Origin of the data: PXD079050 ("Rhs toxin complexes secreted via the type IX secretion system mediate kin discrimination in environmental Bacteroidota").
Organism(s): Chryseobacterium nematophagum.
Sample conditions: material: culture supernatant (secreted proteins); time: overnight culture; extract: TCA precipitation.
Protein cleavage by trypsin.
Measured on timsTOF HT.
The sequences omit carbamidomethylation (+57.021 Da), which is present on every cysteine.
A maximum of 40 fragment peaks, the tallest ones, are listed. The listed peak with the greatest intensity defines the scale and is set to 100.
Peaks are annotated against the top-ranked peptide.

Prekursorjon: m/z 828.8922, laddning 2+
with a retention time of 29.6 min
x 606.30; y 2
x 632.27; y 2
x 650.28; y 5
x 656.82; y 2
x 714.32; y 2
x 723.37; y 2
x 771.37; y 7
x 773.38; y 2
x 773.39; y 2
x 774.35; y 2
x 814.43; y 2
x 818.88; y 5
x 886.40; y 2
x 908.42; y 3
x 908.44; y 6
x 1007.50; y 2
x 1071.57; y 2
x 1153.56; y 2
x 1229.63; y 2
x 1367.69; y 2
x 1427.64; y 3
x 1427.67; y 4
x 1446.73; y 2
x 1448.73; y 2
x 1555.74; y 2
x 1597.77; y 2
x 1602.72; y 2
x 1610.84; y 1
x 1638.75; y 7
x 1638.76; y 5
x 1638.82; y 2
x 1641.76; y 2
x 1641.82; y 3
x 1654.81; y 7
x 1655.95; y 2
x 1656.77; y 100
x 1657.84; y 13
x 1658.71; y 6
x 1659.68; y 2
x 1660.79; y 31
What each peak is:
mz,ion
1656.77,precursor
771.37,y7
650.28,b6
1427.67,y13
908.42,y8
1007.50,y9
886.40,b8
632.27,b6-18
656.82,y12^2
1555.74,y14
714.32,y13^2
606.30,y11^2
Peptide call: TQDTGFVHSSYGMVK
P(correct): 0.90
Modifications: none
Molecular formula: C72H109N19O24S
Mass error: +5.1 ppm
Share of listed intensity explained: 52%
Bonds covered: 7 of 14
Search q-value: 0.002
From protein: DUF4843 domain-containing protein (D1632_03605, A0A3M7LHJ0)
Stretches of unproven order: G5-F6, S9-K15